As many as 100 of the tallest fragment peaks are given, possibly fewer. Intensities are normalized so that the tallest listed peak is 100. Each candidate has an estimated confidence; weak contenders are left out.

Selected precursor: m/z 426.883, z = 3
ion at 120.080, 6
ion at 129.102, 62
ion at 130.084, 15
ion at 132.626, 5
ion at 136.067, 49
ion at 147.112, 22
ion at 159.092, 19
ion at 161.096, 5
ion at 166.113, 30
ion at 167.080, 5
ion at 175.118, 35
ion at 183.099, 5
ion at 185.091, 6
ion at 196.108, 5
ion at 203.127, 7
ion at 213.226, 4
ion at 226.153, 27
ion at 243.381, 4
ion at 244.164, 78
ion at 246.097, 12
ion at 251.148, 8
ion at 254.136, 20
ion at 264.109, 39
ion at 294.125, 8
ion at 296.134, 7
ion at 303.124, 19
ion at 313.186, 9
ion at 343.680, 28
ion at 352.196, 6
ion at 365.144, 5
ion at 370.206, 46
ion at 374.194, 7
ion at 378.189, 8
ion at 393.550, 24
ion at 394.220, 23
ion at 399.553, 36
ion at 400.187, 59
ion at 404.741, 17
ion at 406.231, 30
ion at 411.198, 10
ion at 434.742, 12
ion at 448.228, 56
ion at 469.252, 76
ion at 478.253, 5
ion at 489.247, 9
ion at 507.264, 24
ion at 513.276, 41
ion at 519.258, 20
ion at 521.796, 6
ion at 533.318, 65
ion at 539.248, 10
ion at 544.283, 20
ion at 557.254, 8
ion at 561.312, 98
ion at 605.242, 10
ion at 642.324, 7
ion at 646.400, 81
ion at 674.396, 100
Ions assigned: 147.112 -> y1 +K, 244.164 -> y2 +P, 605.242 -> y5 +HGS[+79.9663], 303.124 -> y5^2+, 196.108 -> b3^2+ +RFS, 448.228 -> b4 +G, 561.312 -> b5 +L, 674.396 -> b6 +L, 406.231 -> b7^2+ +H, 434.742 -> b8^2+ +G, 129.102 -> y1-18, 130.084 -> y1-17, 226.153 -> y2-18, 313.186 -> y3-98, 370.206 -> y4-98, 507.264 -> y5-98, 254.136 -> y5-98^2+, 544.283 -> b5-17, 469.252 -> b9-98^2+, 533.318 -> a5, 646.400 -> a6, 394.220 -> precursor-98^3+, 251.148 -> internal LH, 120.080 -> Imm-F
Suggested sequence: RFSGLLHGS[+79.9663]PK (prob. 0.99)
Calculated monoisotopic mass: 1277.6282 Da
Taxon: Homo sapiens
Measured neutral mass: 1277.627 Da
Order taken from the database: R1-S3

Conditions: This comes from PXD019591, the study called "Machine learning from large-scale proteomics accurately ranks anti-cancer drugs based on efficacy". Sampled organism(s): Homo sapiens. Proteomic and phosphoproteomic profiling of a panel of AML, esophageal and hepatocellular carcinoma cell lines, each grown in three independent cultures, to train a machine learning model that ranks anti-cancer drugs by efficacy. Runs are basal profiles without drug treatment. Recorded for this sample: material: cancer cell line. enzyme=trypsin. These spectra were measured on Q Exactive Plus.